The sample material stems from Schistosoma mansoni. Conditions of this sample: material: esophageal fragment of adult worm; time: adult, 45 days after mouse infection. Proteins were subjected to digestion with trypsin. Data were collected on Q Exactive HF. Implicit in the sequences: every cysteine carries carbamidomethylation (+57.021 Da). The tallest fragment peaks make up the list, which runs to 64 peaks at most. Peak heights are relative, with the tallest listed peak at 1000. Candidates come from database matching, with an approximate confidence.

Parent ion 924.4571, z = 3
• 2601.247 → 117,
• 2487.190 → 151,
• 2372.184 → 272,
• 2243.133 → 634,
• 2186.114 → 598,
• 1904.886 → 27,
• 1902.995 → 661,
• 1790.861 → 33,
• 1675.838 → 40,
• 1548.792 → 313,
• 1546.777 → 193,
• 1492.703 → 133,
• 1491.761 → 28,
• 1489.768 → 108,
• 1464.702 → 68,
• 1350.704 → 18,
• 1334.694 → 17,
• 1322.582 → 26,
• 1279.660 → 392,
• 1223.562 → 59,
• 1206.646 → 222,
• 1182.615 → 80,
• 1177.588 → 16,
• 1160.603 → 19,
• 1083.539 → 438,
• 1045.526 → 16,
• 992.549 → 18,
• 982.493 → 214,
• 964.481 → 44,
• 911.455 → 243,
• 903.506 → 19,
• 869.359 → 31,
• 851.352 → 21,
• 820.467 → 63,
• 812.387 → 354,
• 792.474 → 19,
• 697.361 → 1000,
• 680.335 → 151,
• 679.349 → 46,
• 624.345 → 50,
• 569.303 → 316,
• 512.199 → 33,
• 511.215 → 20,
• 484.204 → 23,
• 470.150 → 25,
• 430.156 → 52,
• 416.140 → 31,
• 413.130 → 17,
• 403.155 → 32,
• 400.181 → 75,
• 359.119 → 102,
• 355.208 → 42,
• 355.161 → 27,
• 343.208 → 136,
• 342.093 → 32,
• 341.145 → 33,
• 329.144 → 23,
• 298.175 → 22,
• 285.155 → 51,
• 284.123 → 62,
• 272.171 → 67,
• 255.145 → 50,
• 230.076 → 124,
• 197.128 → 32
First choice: AVNDEGPGEPTRPTAPVTAVDQPEAPR
Estimated probability: 0.99
Not ruled out: none
Calculated monoisotopic mass: 2770.3522 Da | Error: -1.0 ppm | Matched intensity: 88% | Bonds covered: 18 of 26 | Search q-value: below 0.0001 | Residues whose order the peaks leave open: A1-V2, P7-E9, P10-R12, P13-T14, P23-E24, P26-R27
Fragment assignments: 272.171 y2 +PR | 343.208 y3 +A | 569.303 y5 +PE | 697.361 y6 +Q | 812.387 y7 +D | 911.455 y8 +V | 982.493 y9 +A | 1083.539 y10 +T | 1182.615 y11 +V | 1279.660 y12 +P | 1350.704 y13 +A | 1548.792 y15 +PT | 1902.995 y18 +PTR | 2186.114 y21 +PGE | 2243.133 y22 +G | 2372.184 y23 +E | 2487.190 y24 +D | 2601.247 y25 +N | 285.155 b3 +AVN | 400.181 b4 +D | 869.359 b9 | 1223.562 b12 +PTR | 1492.703 b15 +PTA | 255.145 y2-NH3 | 679.349 y6-H2O | 680.335 y6-NH3 | 964.481 y9-H2O | 1177.588 y23-H2O^2+ | 511.215 b5-H2O | 512.199 b5-NH3 | 851.352 b9-H2O | 1464.702 a15 | 197.128 PV internal | 230.076 ND internal | 284.123 EGP internal | 298.175 PVT internal | 329.144 VND internal | 341.145 DQP internal | 355.161 QPE internal | 355.208 PTR internal | 359.119 NDE internal | 416.140 NDEG internal | 624.345 PTRPTA internal